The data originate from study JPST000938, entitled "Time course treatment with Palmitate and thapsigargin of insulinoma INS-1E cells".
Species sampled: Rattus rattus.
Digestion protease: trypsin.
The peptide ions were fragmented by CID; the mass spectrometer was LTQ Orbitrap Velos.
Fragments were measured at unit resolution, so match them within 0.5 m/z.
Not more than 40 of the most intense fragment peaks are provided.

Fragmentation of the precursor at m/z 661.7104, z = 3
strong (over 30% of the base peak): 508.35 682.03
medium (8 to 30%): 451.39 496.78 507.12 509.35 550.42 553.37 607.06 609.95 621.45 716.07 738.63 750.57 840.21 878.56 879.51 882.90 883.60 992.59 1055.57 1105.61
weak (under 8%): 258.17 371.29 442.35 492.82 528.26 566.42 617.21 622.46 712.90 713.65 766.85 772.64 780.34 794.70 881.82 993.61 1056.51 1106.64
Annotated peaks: y1 +K[iTRAQ8plex] = 451.39; y2 +G = 508.35; y3 +L = 621.45; y4 +E = 750.57; y5 +Q = 878.56; b3 +[iTRAQ8plex]-SSS = 566.42; b6 +PSE = 879.51; b7 +I = 992.59; b8 +L = 1105.61; b10++ +QE = 682.03; b11++ +L = 738.63; b12++ +G = 766.85; b7++ or y6++ = 496.78; y2 isotope = 509.35; y3 isotope = 622.46; b7 isotope = 993.61; b8 isotope = 1106.64
Ranking:
- [iTRAQ8plex]-SSSPSEILQELGK[iTRAQ8plex]	99%
Modified residues: an iTRAQ 8-plex tag on the N-terminus and an iTRAQ 8-plex tag on K13
Molecular formula: C72[13C]14H147N21[15N]2O29
Monoisotopic mass: 1982.1145 Da
Error: -2.6 ppm
Bonds covered: 8 of 12
Protein match: Glutaminase kidney isoform, mitochondrial (Gls, P13264)
Measured neutral mass: 1982.109 Da
Termini: one end was not made by the enzyme
Residues whose order the peaks leave open: S1-S3, P4-E6